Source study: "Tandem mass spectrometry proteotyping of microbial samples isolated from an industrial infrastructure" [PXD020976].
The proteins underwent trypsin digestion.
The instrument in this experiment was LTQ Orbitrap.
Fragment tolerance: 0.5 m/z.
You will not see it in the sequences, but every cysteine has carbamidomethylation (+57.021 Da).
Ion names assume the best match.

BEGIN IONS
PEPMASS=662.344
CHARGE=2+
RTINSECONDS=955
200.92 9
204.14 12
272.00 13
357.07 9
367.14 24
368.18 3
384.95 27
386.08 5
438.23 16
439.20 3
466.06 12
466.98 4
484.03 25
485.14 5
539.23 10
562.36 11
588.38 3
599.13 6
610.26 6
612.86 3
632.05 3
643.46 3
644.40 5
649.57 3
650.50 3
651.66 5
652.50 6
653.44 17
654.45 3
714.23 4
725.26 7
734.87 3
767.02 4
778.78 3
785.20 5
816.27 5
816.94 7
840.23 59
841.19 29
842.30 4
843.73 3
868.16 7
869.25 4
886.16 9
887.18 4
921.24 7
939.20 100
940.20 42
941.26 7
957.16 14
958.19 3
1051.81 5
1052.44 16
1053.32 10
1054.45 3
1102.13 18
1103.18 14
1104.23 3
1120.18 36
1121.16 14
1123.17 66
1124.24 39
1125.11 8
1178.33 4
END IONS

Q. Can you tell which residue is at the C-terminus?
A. The residue is lysine (K).

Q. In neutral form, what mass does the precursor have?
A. 1322.673 Da, which is the difference m/z − 1.00728 multiplied by 2.

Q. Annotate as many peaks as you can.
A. y2 +GK = 204.14; y4 +AY = 438.23; y5 +T = 539.23; y6 +A = 610.26; y7 +D = 725.26; y8 +D = 840.23; y9 +V = 939.20; y10 +I = 1052.44; y11 +A = 1123.17; y11++ = 562.36; b2 +TV = 200.92; b3 +A = 272.00; b4 +I = 384.95; b5 +V = 484.03; b6 +D = 599.13; b7 +D = 714.23; b8 +A = 785.20; b9 +T = 886.16; b10 +A = 957.16; b11 +Y = 1120.18; y9-H2O = 921.24; b5-H2O = 466.06; b9-H2O = 868.16; a4 = 357.07; y3 or b4-H2O = 367.14; prec-H2O++ = 653.44; b4 iso1 = 386.08; y4 iso1 = 439.20; b5-H2O iso1 = 466.98; b5 iso1 = 485.14; y8 iso1 = 841.19; b9-H2O iso1 = 869.25; b9 iso1 = 887.18; y9 iso1 = 940.20; b10 iso1 = 958.19; y10 iso1 = 1053.32; b11 iso1 = 1121.16; y11 iso1 = 1124.24

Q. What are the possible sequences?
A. TVAIVDDATAYGK
Posterior probability: 0.99

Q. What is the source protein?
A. Branched-chain amino acid ABC transporter substrate-binding protein (C0Q88_17500, A0A2N4TNV7, Ralstonia pickettii), residues 192 to 204; the same sequence is also encoded elsewhere (other genes: 2).

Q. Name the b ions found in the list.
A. b2, b3, b4, b5, b6, b7, b8, b9, b10 and b11.